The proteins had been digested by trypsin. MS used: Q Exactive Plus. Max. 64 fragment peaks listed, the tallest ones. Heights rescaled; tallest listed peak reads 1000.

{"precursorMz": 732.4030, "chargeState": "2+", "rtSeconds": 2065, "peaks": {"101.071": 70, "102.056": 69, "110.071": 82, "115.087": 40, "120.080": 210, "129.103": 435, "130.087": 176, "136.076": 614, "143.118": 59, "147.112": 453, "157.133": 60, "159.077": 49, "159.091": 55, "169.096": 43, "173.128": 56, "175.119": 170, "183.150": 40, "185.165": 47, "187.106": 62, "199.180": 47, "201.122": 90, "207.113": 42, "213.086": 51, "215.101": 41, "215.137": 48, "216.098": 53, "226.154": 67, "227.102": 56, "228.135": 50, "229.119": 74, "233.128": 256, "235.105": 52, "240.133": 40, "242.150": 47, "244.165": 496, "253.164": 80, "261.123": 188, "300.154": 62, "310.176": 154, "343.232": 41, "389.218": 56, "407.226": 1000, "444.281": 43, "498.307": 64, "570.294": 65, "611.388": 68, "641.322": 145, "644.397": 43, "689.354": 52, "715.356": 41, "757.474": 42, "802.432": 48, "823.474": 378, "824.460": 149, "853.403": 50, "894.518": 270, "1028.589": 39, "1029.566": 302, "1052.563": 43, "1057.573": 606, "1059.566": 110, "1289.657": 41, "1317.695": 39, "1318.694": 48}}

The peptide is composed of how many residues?
12 residues long.

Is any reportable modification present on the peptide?
No.

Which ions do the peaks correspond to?
y(1): 147.11
y(2): 310.18
y(3): 407.23
y(4): 570.29
y(5): 641.32
y(7): 853.40
b(4): 498.31
b(5): 611.39
b(7): 823.47
b(8): 894.52
b(9): 1057.57
b(11): 1317.70
y(1)-H2O: 129.10
y(1)-NH3: 130.09
y(3)-H2O: 389.22
b(2)-NH3: 253.16
internal VE-CO: 201.12
internal PD: 213.09
internal VE: 229.12
internal YP-CO: 233.13
internal YP: 261.12
imm E: 102.06
imm Y: 136.08
b(11) isotope: 1318.69

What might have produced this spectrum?
IRVELPDAYPYK
P(correct): 0.99
Close rivals: none